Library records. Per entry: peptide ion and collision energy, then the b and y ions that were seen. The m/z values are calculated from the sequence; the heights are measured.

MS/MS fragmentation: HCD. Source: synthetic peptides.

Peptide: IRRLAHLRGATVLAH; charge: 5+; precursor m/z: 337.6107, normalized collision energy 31
* 156.077(100) <y1>
* 227.114(32) <y2>
* 340.198(20) <y3>
* 415.927(16) <b11+++>
* 382.244(12) <b10+++>
* 358.565(12) <b9+++>
* 374.240(7) <b6++>
* 339.558(6) <b8+++>
* 213.650(4) <b3++>
* 270.192(4) <b2>
* 305.711(3) <b5++>
* 249.829(3) <b6+++>
* 572.862(3) <b10++>
* 623.386(2) <b11++>
* 170.603(1) <y3++>
* 860.558(1) <b7>

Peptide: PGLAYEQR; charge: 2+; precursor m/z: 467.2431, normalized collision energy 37
* 155.081(100) <b2>
* 836.426(82) <y7>
* 175.119(60) <y1>
* 666.321(48) <y5>
* 595.283(29) <y4>
* 303.178(27) <y2>
* 779.405(24) <y6>
* 268.166(22) <b3>
* 432.220(17) <y3>

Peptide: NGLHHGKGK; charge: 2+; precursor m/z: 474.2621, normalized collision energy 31
* 417.241(100) <y8++>
* 147.113(34) <y1>
* 526.310(32) <y5>
* 663.369(26) <y6>
* 332.188(18) <y6++>
* 389.251(18) <y4>
* 172.072(17) <b2>
* 204.134(17) <y2>
* 422.215(13) <b4>
* 388.730(8) <y7++>
* 285.156(8) <b3>
* 559.274(7) <b5>

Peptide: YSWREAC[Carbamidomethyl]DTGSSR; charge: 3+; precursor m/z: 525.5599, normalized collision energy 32
* 706.305(100) <y12++>
* 136.073(71) <imm Y>
* 662.789(66) <y11++>
* 507.252(29) <y5>
* 406.204(28) <y4>
* 622.279(19) <y6>
* 175.119(17) <y1>
* 793.363(10) <b6>
* 251.103(8) <b2>
* 569.749(7) <y10++>
* 1068.420(5) <b8>
* 782.310(4) <y7>
* 722.326(4) <b5>

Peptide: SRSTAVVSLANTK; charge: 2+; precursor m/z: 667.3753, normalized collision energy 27
* 972.547(100) <b10>
* 1086.590(74) <b11>
* 701.394(73) <b7>
* 901.510(68) <b9>
* 248.160(65) <y2>
* 633.357(48) <y6>
* 362.203(46) <y3>
* 594.323(41) <b12++>
* 1187.638(40) <b12>
* 788.426(40) <b8>
* 433.241(38) <y4>
* 147.113(37) <y1>
* 602.326(33) <b6>
* 732.425(23) <y7>
* 902.531(23) <y9>
* 1090.610(20) <y11>
* 486.777(18) <b10++>
* 451.259(15) <b9++>
* 394.717(14) <b8++>
* 546.325(14) <y5>
* 432.220(12) <b4>
* 831.493(9) <y8>
* 244.140(9) <b2>
* 503.257(8) <b5>
* 543.799(5) <b11++>
* 351.201(5) <b7++>
* 451.769(4) <y9++>
* 317.182(4) <y6++>